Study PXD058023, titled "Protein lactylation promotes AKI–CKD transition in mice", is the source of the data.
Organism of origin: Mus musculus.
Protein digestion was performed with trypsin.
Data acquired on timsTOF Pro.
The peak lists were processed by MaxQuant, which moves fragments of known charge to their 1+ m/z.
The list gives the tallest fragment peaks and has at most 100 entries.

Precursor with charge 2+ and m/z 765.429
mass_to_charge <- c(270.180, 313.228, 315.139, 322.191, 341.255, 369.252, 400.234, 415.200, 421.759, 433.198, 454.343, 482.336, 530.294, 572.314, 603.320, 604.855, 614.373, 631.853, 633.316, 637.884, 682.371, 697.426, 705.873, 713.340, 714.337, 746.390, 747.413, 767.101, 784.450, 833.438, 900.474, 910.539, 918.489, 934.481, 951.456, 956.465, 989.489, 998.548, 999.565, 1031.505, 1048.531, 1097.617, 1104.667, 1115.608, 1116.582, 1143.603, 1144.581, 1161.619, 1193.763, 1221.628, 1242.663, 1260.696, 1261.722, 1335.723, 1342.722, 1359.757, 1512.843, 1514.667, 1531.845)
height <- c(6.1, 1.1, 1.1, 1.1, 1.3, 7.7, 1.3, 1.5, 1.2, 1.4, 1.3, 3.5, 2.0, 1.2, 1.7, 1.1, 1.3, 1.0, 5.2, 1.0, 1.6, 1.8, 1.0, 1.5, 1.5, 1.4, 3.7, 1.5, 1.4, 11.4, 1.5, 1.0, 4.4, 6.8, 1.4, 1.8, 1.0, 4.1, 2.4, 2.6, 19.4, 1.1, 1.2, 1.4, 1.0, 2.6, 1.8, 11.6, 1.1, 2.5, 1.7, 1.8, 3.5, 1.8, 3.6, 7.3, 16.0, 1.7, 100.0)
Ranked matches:
  GIVVLNTSLK(lac)EER	0.90
Mods: lactylation on K10; Elemental formula: C66H116N18O23; Monoisotopic mass: 1528.8461 Da; Bonds covered: 9 of 12; Species: Mus musculus; Order not shown by the fragments: G1-I2, E11-R13
Fragment matches: b3 at 270.18, a4 at 341.26, b4 at 369.25, y3-H2O at 415.20, y3 at 433.20, a5 at 454.34, b5 at 482.34, y9-H2O++ at 572.31, b11-H2O++ at 604.86, y4 at 633.32, b7 at 697.43, y5 at 746.39, b8 at 784.45, y6 at 833.44, y7 at 934.48, y8-NH3 at 1031.51, y8 at 1048.53, y9-H2O at 1143.60, y9-NH3 at 1144.58, y9 at 1161.62, y10-H2O at 1242.66, y10 at 1260.70, y11-NH3 at 1342.72, y11 at 1359.76